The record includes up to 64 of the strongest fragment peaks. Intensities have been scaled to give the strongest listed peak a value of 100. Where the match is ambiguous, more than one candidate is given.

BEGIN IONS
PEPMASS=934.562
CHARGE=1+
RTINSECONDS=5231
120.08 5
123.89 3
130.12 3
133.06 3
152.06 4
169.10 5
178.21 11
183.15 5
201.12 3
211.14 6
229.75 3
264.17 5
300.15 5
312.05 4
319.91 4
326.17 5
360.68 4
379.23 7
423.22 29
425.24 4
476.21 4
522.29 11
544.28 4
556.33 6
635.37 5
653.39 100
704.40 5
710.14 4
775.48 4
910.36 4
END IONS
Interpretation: IPAPPLDVL
Reliability: 0.99
Modified residues: none; Calculated mass: 933.5535 Da; Matched intensity: 71%; Cleavages seen: 4 of 8; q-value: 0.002; Source protein: Bromodomain-containing protein 1 (BRD1, O95696); Stretches of unproven order: I1-P2, P5-D7, V8-L9
What each peak is: {"y6": 653.39, "internal PPLD": 423.22, "internal PPLDV": 522.29, "b4": 379.23, "b2": 211.14, "y5": 556.33, "a2": 183.15, "internal PA": 169.10, "internal PLD": 326.17, "y6-H2O": 635.37, "b7": 704.40, "internal PLDV": 425.24}

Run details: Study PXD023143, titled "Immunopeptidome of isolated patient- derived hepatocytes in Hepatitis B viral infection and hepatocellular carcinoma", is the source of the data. The sample under study is from Homo sapiens. Conditions of this sample: extract: HLA-I bound peptides (immunoprecipitation). Digestion: none; peptides measured without protease treatment. Recorded with HCD fragmentation (instrument: Orbitrap Fusion Lumos).